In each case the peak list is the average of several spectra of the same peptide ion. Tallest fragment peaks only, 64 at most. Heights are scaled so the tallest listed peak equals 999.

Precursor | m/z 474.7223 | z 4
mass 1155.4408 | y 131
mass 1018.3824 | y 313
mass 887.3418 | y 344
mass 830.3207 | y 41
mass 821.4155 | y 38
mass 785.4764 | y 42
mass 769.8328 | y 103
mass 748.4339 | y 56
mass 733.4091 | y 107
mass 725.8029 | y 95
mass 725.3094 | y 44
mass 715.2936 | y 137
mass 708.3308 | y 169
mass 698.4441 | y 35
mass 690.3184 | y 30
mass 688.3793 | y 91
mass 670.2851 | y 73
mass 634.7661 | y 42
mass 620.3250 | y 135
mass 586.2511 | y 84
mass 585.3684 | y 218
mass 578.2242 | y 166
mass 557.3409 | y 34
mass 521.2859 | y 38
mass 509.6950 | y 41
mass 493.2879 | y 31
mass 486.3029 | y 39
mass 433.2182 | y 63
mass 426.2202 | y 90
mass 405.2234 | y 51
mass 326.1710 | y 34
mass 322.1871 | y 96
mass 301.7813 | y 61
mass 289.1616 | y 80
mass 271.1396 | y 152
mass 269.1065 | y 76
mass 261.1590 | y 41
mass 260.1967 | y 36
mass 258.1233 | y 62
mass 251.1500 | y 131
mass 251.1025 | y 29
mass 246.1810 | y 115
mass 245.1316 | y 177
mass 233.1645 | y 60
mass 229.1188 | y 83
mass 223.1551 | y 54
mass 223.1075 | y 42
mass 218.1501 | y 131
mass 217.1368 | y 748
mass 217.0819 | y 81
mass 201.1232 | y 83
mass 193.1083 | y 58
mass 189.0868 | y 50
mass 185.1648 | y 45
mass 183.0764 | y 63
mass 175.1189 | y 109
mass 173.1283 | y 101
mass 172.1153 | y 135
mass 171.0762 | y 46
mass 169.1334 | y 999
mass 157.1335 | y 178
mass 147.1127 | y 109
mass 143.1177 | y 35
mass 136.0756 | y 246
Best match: LMLAQALHMGDEC[+57.0215]HNR
Posterior probability: 0.99
Next best: none close
PTMs: carbamidomethylation on C13
Formula: C77H126N26O24S3
Monoisotopic mass: 1894.8600 Da
Explained intensity: 41%
Protein match: Uncharacterized protein YahG (yahG, P77221)
Protein positions: 229-244
Ions assigned:
mass 1155.4408 | y 131 | annotation y(9)
mass 1018.3824 | y 313 | annotation y(8)
mass 887.3418 | y 344 | annotation y(7)
mass 830.3207 | y 41 | annotation y(6)
mass 821.4155 | y 38 | annotation ?
mass 785.4764 | y 42 | annotation ?
mass 769.8328 | y 103 | annotation y(13)++
mass 748.4339 | y 56 | annotation ?
mass 733.4091 | y 107 | annotation ?
mass 725.8029 | y 95 | annotation y(12)-NH3++
mass 725.3094 | y 44 | annotation y(12)-H2O++
mass 715.2936 | y 137 | annotation y(5)
mass 708.3308 | y 169 | annotation ?
mass 698.4441 | y 35 | annotation ?
mass 690.3184 | y 30 | annotation ?
mass 688.3793 | y 91 | annotation ?
mass 670.2851 | y 73 | annotation y(11)++
mass 634.7661 | y 42 | annotation y(10)++
mass 620.3250 | y 135 | annotation ?
mass 586.2511 | y 84 | annotation y(4)
mass 585.3684 | y 218 | annotation ?
mass 578.2242 | y 166 | annotation y(9)++
mass 557.3409 | y 34 | annotation ?
mass 521.2859 | y 38 | annotation ?
mass 509.6950 | y 41 | annotation y(8)++
mass 493.2879 | y 31 | annotation ?
mass 486.3029 | y 39 | annotation ?
mass 433.2182 | y 63 | annotation ?
mass 426.2202 | y 90 | annotation y(3)
mass 405.2234 | y 51 | annotation ?
mass 326.1710 | y 34 | annotation ?
mass 322.1871 | y 96 | annotation int ALH
mass 301.7813 | y 61 | annotation ?
mass 289.1616 | y 80 | annotation y(2)
mass 271.1396 | y 152 | annotation int AQA
mass 269.1065 | y 76 | annotation ?
mass 261.1590 | y 41 | annotation ?
mass 260.1967 | y 36 | annotation ?
mass 258.1233 | y 62 | annotation ?
mass 251.1500 | y 131 | annotation ?
mass 251.1025 | y 29 | annotation ?
mass 246.1810 | y 115 | annotation ?
mass 245.1316 | y 177 | annotation b(2)
mass 233.1645 | y 60 | annotation ?
mass 229.1188 | y 83 | annotation ?
mass 223.1551 | y 54 | annotation ?
mass 223.1075 | y 42 | annotation ?
mass 218.1501 | y 131 | annotation ?
mass 217.1368 | y 748 | annotation a(2)
mass 217.0819 | y 81 | annotation ?
mass 201.1232 | y 83 | annotation ?
mass 193.1083 | y 58 | annotation ?
mass 189.0868 | y 50 | annotation ?
mass 185.1648 | y 45 | annotation ?
mass 183.0764 | y 63 | annotation ?
mass 175.1189 | y 109 | annotation y(1)
mass 173.1283 | y 101 | annotation ?
mass 172.1153 | y 135 | annotation ?
mass 171.0762 | y 46 | annotation ?
mass 169.1334 | y 999 | annotation ?
mass 157.1335 | y 178 | annotation ?
mass 147.1127 | y 109 | annotation ?
mass 143.1177 | y 35 | annotation ?
mass 136.0756 | y 246 | annotation ?

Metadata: The sample originates from Escherichia coli. Fragmentation | HCD.